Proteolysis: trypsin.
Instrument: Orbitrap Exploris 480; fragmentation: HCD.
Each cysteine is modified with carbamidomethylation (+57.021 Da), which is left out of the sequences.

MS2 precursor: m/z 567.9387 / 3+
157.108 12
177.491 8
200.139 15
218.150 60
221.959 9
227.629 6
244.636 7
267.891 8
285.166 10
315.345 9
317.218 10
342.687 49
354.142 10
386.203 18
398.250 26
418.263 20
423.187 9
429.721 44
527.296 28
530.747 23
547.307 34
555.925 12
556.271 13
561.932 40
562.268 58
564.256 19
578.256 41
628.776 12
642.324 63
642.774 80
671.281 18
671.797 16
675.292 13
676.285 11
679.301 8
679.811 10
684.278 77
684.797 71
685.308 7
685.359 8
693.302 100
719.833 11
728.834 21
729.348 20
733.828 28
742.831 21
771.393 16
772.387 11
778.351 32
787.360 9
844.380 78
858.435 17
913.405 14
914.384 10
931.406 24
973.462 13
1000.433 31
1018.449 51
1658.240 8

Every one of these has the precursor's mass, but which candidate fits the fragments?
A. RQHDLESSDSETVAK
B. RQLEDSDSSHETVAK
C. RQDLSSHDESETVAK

B
Series b and y, matched ions: 10 for A, 24 for B and 10 for C.

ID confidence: 99%
Fragment annotation: {"y2": 218.150, "y3": 317.218, "y4": 418.263, "y5": 547.307, "y6 2+": 342.687, "y7": 771.393, "y7 2+": 386.203, "y8": 858.435, "y8 2+": 429.721, "y9": 973.462, "y10 2+": 530.747, "b2": 285.166, "b3": 398.250, "b4": 527.296, "b5": 642.324, "b6": 729.348, "b7": 844.380, "b8": 931.406, "b9": 1018.449, "b10 2+": 578.256, "b11 2+": 642.774, "b12 2+": 693.302, "b13 2+": 742.831, "b14 2+": 778.351, "y2-H2O": 200.139, "b8-H2O": 913.405, "b8-NH3": 914.384, "b9-H2O": 1000.433, "b12-NH3 2+": 684.797, "b13-H2O 2+": 733.828, "precursor-H2O 3+": 561.932, "precursor-NH3 3+": 562.268, "int(SHE)": 354.142}